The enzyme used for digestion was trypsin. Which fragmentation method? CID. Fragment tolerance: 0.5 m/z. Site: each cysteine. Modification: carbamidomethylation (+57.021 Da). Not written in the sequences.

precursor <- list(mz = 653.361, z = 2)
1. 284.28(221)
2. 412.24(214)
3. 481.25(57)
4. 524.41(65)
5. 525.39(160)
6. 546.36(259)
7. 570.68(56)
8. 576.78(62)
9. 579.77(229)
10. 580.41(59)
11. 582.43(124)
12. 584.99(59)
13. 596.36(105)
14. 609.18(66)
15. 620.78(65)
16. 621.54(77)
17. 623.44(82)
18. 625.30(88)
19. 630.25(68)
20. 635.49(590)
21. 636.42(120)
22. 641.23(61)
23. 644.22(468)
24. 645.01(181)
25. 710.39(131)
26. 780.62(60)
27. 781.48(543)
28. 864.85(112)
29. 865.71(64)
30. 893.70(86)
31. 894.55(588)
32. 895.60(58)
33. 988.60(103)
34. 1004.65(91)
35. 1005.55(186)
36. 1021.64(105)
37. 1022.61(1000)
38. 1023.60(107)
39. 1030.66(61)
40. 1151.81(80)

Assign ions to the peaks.
481.25 = y3 +YYK[Label:13C(6)15N(2)], 582.43 = y4 +T, 710.39 = y5 +Q, 781.48 = y6 +A, 894.55 = y7 +I, 1022.61 = y8 +Q, 579.77 = y9^2+ +K[Label:13C(6)15N(2)], 284.28 = b2 +FK[Label:13C(6)15N(2)], 412.24 = b3 +Q, 525.39 = b4 +I, 596.36 = b5 +A, 988.60 = b8 +QTY, 1151.81 = b9 +Y, 1004.65 = y8-H2O, 1005.55 = y8-NH3, 644.22 = parent-H2O^2+, 895.60 = y7 isotope, 1023.60 = y8 isotope

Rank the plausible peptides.
FK[Label:13C(6)15N(2)]QIAQTYYK[Label:13C(6)15N(2)], probability 0.99

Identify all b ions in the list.
b2, b3, b4, b5, b8 and b9.

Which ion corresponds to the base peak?
mz=1022.61; ion=y8; description=the last 8 residues (QIAQTYYK), charge 1+

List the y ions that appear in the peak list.
y3, y4, y5, y6, y7, y8 and y9.

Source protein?
Aminotransferase, class V (NWMN_1616, A0A0H3K8Z8), residues 94 to 103.